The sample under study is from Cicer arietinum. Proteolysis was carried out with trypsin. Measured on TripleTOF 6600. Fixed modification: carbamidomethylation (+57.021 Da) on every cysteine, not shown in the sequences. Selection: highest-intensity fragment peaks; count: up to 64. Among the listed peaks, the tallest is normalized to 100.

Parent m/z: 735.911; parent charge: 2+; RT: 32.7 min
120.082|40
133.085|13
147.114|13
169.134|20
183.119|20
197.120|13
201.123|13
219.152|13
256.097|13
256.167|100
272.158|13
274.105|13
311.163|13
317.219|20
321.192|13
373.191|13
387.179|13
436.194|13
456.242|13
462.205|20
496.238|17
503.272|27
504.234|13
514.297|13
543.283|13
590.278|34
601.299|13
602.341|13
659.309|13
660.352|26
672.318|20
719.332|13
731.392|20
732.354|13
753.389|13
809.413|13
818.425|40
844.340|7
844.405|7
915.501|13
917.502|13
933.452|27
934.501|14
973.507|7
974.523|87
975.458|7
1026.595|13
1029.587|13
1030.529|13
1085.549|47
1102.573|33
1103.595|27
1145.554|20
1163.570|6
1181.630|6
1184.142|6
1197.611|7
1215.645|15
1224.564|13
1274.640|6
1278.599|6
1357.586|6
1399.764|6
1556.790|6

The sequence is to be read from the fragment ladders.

Precursor at m/z 735.911 and 2+, hence neutral mass 1469.807 Da.

Here is the y series, read from the C-terminus and starting from water plus a proton (19.018):
y1 147.114: +128.096 = K
y3 317.219: +170.105 = a gap consistent with A + V, or G + L/I
y5 503.272: +186.053 = a gap consistent with A + D, or E + G
y6 602.341: +99.069 = V
y7 731.392: +129.051 = E
y8 818.425: +87.033 = S
y9 917.502: +99.077 = V
y10 974.523: +57.021 = G
y11 1102.573: +128.050 = Q
y12 1215.645: +113.072 = L/I
y14 1399.764: +184.119 = a gap consistent with A + L/I
Mass difference, last y ion to MH+: 71.05 = A

These steps get as far as A<184.119>LQGVSEV<186.053><170.105>K, leaving the gaps open. Leu and Ile weigh the same, so both are written L.

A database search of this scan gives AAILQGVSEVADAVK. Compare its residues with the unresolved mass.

184.119 Da is AI, whose residues add up to 184.121.
186.053 Da is AD, whose residues add up to 186.064.
170.105 Da is AV, whose residues add up to 170.106.
Its calculated mass is 1469.809 Da, and the precursor gives 1469.807.

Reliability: near certain, 99%
Peak assignments: 147.114 is y1, 317.219 is y3, 503.272 is y5, 602.341 is y6, 731.392 is y7, 818.425 is y8, 917.502 is y9, 974.523 is y10, 1102.573 is y11, 1215.645 is y12, 1399.764 is y14, 256.167 is b3, 1085.549 is y11-NH3, 543.283 is y11-NH3^2+